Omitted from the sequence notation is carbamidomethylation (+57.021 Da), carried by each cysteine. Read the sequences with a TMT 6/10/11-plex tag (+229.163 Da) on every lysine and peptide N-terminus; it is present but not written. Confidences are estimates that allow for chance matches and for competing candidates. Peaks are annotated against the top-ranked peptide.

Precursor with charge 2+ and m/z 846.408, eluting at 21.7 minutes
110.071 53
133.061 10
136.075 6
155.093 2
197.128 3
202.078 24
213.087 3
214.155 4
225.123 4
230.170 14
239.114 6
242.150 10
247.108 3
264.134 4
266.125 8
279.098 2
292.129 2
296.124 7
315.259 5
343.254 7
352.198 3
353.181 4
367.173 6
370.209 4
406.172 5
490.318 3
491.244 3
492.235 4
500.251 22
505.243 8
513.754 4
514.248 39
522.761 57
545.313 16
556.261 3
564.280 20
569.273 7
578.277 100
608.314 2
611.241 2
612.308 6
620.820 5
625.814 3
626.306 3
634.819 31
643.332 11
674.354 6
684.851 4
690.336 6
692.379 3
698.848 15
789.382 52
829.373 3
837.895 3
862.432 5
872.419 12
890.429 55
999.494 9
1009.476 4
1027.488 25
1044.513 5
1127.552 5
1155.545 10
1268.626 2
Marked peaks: [(133.061, "y1"), (296.124, "y2"), (343.254, "b1"), (545.313, "b3"), (674.354, "b4"), (789.382, "b5"), (890.429, "b6"), (1027.488, "b7"), (514.248, "b7++"), (1155.545, "b8"), (578.277, "b8++"), (1268.626, "b9"), (634.819, "b9++"), (698.848, "b10++"), (279.098, "y2-NH3"), (406.172, "y3-H2O"), (872.419, "b6-H2O"), (1009.476, "b7-H2O"), (505.243, "b7-H2O++"), (569.273, "b8-H2O++"), (625.814, "b9-H2O++"), (626.306, "b9-NH3++"), (690.336, "b10-NH3++"), (315.259, "a1"), (862.432, "a6"), (999.494, "a7"), (1127.552, "a8"), (837.895, "precursor-NH3++"), (214.155, "internal QL-CO"), (239.114, "internal TH"), (242.150, "internal QL"), (264.134, "internal QY-CO"), (266.125, "internal HQ"), (292.129, "internal QY"), (367.173, "internal THQ"), (370.209, "internal QLQ"), (110.071, "imm. H"), (136.075, "imm. Y"), (230.170, "cleaved tag")]
Candidates:
1) ISDEDTHQLQYN	99%
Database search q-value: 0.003; Precursor neutral mass: 1690.801 Da; Termini: one end was not made by the enzyme; Order not shown by the fragments: S2-D3

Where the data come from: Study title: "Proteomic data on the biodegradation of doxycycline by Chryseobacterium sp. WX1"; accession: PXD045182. The sample is from Chryseobacterium sp. P567. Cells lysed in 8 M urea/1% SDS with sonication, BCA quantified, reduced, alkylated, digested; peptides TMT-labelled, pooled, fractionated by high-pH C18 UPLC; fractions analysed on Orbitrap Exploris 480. Conditions of this sample: strain: WX1; material: cells; time: 24 h; medium: doxycycline degradation medium. Proteins were proteolysed with trypsin. MS instrument: Orbitrap Exploris 480 | fragmentation: HCD.